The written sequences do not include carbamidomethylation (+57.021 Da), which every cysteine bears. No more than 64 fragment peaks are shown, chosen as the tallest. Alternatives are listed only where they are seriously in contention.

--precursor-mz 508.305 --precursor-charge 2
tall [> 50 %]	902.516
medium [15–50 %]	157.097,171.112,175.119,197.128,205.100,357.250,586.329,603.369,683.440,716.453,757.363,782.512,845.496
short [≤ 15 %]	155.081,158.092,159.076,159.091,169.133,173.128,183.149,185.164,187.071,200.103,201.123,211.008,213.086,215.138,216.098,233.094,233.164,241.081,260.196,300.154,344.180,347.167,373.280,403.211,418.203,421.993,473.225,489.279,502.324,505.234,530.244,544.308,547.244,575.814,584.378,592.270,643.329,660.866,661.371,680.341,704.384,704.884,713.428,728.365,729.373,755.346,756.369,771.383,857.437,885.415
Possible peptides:
  IGEITEIIK (confidence 99%)
Modifications: none; Monoisotopic mass: 1014.5961 Da; Intensity explained: 32%; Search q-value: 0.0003; Stretches of unproven order: I8-K9
Fragment matches: 171.112 b2, 260.196 y2, 300.154 b3, 344.180 int. EIT, 373.280 y3, 473.225 int. EITE, 502.324 y4, 603.369 y5, 643.329 b6, 716.453 y6, 845.496 y7, 902.516 y8

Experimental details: The sample originates from Nicotiana benthamiana. The peptides come from proteins digested with trypsin. Fragmentation: HCD; instrument: Q Exactive.